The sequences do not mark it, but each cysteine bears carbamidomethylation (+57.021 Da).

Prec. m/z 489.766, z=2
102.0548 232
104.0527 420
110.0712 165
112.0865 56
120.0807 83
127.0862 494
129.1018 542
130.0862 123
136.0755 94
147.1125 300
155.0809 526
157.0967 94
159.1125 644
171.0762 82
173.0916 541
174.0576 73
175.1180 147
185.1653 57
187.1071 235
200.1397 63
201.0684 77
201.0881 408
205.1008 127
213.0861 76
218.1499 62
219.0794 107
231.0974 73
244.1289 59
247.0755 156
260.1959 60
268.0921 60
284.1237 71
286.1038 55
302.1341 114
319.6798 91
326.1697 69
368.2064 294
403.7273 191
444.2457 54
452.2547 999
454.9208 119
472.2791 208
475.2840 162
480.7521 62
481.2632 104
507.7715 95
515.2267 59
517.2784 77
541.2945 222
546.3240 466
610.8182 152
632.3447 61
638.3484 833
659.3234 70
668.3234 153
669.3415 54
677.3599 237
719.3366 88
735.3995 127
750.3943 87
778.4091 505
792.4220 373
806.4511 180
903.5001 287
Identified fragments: imm. E 102.0548, y1-18 129.1018, y1-17 130.0862, y1 147.1125, a2 159.1125, b2 187.1071, y2-18 200.1397, y2 218.1499, b3 244.1289, y6(2+) 319.6798, y7(2+) 368.2064, y4 444.2457, prec-18(2+) 480.7521, b6-18 517.2784, y5 541.2945, b7 632.3447, y6 638.3484, y7 735.3995, y8 792.4220
Best match: SVGPPPPEAK (prob. 99%)
Modifications: none
Cleavages seen: 8 of 9
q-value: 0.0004
Species: Cricetulus griseus

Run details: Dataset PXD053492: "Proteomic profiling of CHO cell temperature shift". The sample under study is from Cricetulus griseus. The sample: strain: CHO-K1 (monoclonal antibody producing); material: cells; medium: SFM-II; treatment: 37 °C (no shift). Proteolytic enzyme: trypsin. How were the spectra acquired? On Orbitrap Eclipse, using HCD.